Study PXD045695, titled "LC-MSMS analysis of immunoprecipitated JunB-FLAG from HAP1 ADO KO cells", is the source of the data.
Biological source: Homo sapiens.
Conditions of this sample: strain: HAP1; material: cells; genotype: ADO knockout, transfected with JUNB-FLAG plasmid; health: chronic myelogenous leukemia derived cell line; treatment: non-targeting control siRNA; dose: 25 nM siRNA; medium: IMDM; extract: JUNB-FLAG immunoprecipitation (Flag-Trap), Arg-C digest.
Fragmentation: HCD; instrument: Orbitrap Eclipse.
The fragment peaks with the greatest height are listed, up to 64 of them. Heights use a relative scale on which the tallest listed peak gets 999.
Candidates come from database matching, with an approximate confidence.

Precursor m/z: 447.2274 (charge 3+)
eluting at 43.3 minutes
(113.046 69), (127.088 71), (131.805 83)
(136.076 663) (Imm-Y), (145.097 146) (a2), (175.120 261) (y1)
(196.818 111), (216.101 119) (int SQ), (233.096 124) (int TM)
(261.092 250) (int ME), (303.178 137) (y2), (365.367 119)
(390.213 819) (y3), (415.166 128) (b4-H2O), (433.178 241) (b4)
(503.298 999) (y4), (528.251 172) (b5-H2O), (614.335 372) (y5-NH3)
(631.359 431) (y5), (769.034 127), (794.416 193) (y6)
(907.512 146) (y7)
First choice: ATMELYQISQR 99%
Modified residues: none
Formula: C57H94N16O19S
Theoretical neutral mass: 1338.6602 Da
Error: +0.1 ppm
Matched intensity: 90%
Observed mass: 1338.660 Da